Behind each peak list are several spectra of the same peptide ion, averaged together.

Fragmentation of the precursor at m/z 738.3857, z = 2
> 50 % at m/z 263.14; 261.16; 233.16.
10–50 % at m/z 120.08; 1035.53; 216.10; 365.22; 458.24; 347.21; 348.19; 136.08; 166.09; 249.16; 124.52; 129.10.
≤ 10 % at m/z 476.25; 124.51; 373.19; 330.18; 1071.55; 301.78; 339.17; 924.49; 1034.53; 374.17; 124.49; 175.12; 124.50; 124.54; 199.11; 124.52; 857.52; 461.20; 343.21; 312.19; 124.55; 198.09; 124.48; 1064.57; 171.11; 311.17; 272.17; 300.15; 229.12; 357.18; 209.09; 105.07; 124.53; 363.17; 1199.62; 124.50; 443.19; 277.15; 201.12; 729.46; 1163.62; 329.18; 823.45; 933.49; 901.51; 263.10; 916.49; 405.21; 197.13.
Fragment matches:
mz,ion
175.12,y(1)
272.17,y(2)
343.21,y(3)
924.49,y(8)
1071.55,y(9)
1199.62,y(10)
277.15,b(2)
405.21,b(3)
249.16,a(2)
120.08,imm(F)
136.08,imm(Y)
Best match: YIQFSDH(ox)IIAPR [90%]
Monoisotopic mass: 1474.7569 Da
Protein match: Metal-binding protein ZinT (zinT, P76344)
Residues the ladder does not order: Y1-I2, S5-I9

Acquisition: The biological source of the sample is Escherichia coli. Note that fragmentation was by HCD.